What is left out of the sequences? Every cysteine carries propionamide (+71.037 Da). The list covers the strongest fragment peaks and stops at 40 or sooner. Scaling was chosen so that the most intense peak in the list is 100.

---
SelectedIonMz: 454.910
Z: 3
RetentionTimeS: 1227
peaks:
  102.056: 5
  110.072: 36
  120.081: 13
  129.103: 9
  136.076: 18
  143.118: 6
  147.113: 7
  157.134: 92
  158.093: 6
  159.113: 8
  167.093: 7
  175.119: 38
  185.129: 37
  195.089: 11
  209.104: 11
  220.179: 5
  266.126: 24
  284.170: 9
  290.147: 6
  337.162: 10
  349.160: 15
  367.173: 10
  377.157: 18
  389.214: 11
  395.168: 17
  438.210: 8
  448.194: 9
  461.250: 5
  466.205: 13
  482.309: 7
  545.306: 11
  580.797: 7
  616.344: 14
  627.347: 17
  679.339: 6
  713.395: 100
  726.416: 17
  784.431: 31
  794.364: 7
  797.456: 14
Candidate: ALEAGHAPAGVVDR (confidence 0.99)
Modifications: none
Cleavages seen: 9 of 13
Observed mass: 1361.708 Da
Residues whose order the peaks leave open: A1-L2, E3-G5, G10-V11
Matched peaks: y7 (713.395) | a2 (157.134) | y1 (175.119) | b2 (185.129) | immonium H (110.072) | y8 (784.431) | int. AGH (266.126) | int. EAGH (395.168) | y6 (616.344) | int. HA (209.104) | y3 (389.214) | int. GH (195.089) | y5 (545.306) | int. AGHA (337.162) | y12-H2O²⁺ (580.797) | int. GH-CO (167.093) | y2 (290.147) | y1-NH3 (158.093) | immonium E (102.056) | y9²⁺ (461.250)

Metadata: Digestion protease: trypsin. For these measurements the instrument was Q Exactive.